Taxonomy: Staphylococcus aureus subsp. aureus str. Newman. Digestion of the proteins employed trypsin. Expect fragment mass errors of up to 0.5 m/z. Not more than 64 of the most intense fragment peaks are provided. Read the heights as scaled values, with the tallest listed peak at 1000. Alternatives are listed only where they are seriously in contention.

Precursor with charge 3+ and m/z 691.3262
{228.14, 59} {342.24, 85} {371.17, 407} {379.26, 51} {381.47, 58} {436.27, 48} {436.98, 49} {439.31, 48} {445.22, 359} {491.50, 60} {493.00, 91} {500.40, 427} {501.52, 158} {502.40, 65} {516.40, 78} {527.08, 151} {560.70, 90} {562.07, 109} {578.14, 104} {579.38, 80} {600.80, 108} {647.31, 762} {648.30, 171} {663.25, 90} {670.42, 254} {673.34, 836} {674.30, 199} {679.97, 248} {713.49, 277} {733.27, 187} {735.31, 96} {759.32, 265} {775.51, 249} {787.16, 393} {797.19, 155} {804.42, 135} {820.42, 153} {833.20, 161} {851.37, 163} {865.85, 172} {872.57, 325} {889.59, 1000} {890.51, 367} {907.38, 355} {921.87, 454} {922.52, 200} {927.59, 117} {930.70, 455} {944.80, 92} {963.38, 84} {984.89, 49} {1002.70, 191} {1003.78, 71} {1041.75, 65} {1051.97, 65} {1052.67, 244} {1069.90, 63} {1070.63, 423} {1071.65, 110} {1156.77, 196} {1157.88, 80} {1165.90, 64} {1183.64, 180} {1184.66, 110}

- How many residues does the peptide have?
  16 amino acid residues.

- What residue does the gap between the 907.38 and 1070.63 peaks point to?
  The gap is 163.25, which matches tyrosine (Y), residue mass 163.06.

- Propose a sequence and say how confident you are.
  VIEEDFSSYINQFEWR[Label:13C(6)15N(4)]
Confidence: 0.99

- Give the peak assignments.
  371.17 y2, 500.40 y3, 647.31 y4, 775.51 y5, 889.59 y6, 1002.70 y7, 670.42 y10++, 865.85 y13++, 930.70 y14++, 342.24 b3, 733.27 b6, 820.42 b7, 907.38 b8, 1070.63 b9, 1183.64 b10, 713.49 b12++, 787.16 b13++, 851.37 b14++, 944.80 b15++, 527.08 b9-H2O++, 445.22 b8-H2O++ or y6++, 501.52 y3 iso1, 648.30 y4 iso1, 890.51 y6 iso1, 1003.78 y7 iso1, 1071.65 b9 iso1, 1184.66 b10 iso1

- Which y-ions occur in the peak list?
  y2, y3, y4, y5, y6, y7, y10, y13 and y14.